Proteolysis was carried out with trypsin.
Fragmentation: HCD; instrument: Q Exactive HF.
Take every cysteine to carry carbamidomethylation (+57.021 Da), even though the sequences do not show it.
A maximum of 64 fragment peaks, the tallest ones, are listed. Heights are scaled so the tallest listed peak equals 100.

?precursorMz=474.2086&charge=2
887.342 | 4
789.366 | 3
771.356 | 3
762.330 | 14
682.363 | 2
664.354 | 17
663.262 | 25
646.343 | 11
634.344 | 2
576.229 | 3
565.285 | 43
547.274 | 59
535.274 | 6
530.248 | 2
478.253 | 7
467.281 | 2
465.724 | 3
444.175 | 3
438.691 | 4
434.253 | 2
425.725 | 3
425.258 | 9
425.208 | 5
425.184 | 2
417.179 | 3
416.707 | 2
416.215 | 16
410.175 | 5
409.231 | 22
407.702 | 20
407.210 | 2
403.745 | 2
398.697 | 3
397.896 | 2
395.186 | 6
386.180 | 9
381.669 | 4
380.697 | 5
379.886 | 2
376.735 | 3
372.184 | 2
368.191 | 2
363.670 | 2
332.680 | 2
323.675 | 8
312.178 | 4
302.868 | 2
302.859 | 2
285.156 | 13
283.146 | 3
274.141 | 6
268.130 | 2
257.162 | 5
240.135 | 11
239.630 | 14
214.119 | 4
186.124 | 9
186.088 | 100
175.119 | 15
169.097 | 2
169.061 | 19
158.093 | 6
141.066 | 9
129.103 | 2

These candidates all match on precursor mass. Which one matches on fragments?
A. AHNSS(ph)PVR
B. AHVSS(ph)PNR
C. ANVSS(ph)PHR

C

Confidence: 0.99
What each peak is:
- 158.093: a2
- 169.061: b2-NH3
- 175.119: y1
- 186.088: b2
- 186.124: internal NV-CO
- 214.119: internal NV
- 239.630: y4-H3PO4^2+
- 257.162: a3
- 268.130: b3-NH3
- 283.146: y5-H3PO4^2+
- 285.156: b3
- 312.178: y2
- 332.680: y6-H3PO4^2+
- 372.184: b4
- 381.669: y6^2+
- 409.231: y3
- 438.691: y7^2+
- 478.253: y4-H3PO4
- 565.285: y5-H3PO4
- 576.229: y4
- 663.262: y5
- 664.354: y6-H3PO4
- 762.330: y6